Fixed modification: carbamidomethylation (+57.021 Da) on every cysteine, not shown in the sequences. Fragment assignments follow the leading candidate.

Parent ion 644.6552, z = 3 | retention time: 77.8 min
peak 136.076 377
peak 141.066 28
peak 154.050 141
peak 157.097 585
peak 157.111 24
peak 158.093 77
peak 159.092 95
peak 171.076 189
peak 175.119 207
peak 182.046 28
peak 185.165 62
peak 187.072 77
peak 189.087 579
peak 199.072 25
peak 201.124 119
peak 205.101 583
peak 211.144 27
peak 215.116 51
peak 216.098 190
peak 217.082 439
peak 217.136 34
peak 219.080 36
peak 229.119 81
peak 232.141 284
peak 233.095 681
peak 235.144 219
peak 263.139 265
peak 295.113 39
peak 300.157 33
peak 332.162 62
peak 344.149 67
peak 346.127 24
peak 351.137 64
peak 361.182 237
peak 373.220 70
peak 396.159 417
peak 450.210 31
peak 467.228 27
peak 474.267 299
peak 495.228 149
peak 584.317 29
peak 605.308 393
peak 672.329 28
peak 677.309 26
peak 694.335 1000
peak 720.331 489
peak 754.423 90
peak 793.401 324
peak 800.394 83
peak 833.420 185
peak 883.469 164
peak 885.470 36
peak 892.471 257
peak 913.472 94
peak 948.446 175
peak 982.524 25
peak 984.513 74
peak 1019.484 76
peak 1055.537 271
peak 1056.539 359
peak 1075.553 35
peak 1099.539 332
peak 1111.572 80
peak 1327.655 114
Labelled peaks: 189.087 -> a2, 720.331 -> y6, 217.082 -> b2, 605.308 -> y5, 1099.539 -> b11, 474.267 -> y4, 232.141 -> y2, 361.182 -> y3, 175.119 -> y1, 833.420 -> y7, 948.446 -> y8, 1327.655 -> b13, 913.472 -> b9, 800.394 -> b8, 158.093 -> y1-17, 1019.484 -> y9, 984.513 -> b10, 215.116 -> y2-17, 300.157 -> int(EGL), 672.329 -> b6, 199.072 -> b2-18, 346.127 -> b3
Likeliest peptide: SEEGLRAGLADLDMIEGR
Match confidence: 99%
Share of listed intensity explained: 37%
Bond coverage: 13 of 17
Apparently also in the isolation window: TMYVVPFSMGR [z=2] - 233.095 -> b2, 396.159 -> b3, 495.228 -> b4, 694.335 -> y6, 793.401 -> y7, 892.471 -> y8, 1055.537 -> y9

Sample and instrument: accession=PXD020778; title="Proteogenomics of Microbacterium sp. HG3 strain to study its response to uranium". Organism of origin: Microbacterium sp. Proteolytic enzyme: trypsin. What were the spectra measured on? Q Exactive HF.